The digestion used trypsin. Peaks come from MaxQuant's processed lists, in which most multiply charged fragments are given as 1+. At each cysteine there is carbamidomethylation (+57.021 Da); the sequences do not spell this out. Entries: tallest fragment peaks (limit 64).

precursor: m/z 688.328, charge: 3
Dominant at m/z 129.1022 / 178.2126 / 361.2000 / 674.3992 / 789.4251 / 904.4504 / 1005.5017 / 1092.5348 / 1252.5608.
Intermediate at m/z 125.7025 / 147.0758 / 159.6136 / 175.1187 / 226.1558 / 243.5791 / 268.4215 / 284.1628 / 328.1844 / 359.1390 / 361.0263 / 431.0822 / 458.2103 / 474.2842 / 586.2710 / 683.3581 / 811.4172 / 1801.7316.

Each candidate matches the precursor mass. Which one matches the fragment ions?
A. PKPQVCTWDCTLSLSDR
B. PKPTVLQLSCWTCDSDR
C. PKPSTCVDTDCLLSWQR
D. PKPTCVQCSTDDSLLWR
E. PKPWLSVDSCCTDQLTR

Choose D, PKPTCVQCSTDDSLLWR. The matched b and y ions number 4 for A, 2 for B, 2 for C, 12 for D and 2 for E.

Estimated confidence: 99%
Explained peaks: 175.1187 y1+, 226.1558 b2+, 359.1390 internal-PTC, 361.2000 y2+, 458.2103 internal-PTCV, 474.2842 y3+, 586.2710 internal-PTCVQ, 674.3992 y5+, 683.3581 b6+, 789.4251 y6+, 811.4172 b7+, 904.4504 y7+, 1005.5017 y8+, 1092.5348 y9+, 1252.5608 y10+